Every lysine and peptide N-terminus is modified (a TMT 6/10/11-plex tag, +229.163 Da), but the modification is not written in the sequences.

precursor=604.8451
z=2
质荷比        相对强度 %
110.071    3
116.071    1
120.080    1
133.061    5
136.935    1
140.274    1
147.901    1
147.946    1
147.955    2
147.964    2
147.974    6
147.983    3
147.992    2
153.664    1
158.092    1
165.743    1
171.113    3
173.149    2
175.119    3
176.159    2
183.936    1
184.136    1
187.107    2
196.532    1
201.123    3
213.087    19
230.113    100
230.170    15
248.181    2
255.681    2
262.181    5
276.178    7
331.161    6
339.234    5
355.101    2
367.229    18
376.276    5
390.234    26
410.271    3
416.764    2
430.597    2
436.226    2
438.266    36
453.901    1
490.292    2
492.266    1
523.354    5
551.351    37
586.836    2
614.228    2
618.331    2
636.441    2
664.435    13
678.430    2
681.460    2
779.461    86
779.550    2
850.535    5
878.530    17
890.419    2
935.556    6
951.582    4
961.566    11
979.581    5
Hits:
1) HALLDVTPN: 99%
Mods: only the fixed ones; Theoretical neutral mass: 1207.6764 Da; Intensity explained: 82%; Bond coverage: 8 of 8; Protein match: Tight junction protein 1 (TJP1, O97758); Measured neutral mass: 1207.676 Da
Ions assigned:
110.071	imm(H)
133.061	y1
201.123	internal VT
213.087	y2-NH3
230.113	y2
230.170	intact tag
331.161	y3
339.234	a1
367.229	b1
390.234	b5^2
410.271	a2
438.266	b2
490.292	b7^2
523.354	a3
551.351	b3
636.441	a4
664.435	b4
779.461	b5
850.535	a6
878.530	b6
951.582	a7
961.566	b7-H2O
979.581	b7

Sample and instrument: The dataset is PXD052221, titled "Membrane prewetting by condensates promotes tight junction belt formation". The sample material stems from Canis lupus familiaris. Sample conditions: strain: MDCK-II. Digest: trypsin. The peptides were measured on Orbitrap Fusion Lumos.